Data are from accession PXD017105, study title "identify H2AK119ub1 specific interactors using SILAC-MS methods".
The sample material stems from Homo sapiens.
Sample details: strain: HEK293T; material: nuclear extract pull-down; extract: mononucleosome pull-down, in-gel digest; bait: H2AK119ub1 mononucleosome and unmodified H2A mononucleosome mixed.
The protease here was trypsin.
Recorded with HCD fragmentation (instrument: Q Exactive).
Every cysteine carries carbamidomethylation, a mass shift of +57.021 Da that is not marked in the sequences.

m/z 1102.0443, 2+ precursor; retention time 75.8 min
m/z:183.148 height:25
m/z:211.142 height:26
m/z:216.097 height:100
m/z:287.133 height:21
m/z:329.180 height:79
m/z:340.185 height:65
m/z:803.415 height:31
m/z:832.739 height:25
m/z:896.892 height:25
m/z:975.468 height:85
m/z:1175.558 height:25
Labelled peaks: y3 +SGR(+10) at 329.180; y7 at 803.415; y9 +GD at 975.468; b2 +SQ at 216.097; b3 +A at 287.133; int(PL-CO) at 183.148; int(PL) at 211.142; int(PLE) at 340.185
Potential peptides:
1. SQAPLESSLDSLGDVFLDSGR(+10) - 0.90
Molecular formula: C87[13C]6H149N21[15N]4O36
Protein match: Nuclear mitotic apparatus protein 1 (NUMA1, Q14980)
Protein positions: 1782-1802
Order taken from the database: S1-Q2, P4-L12, G13-D14, V15-D18, S19-R21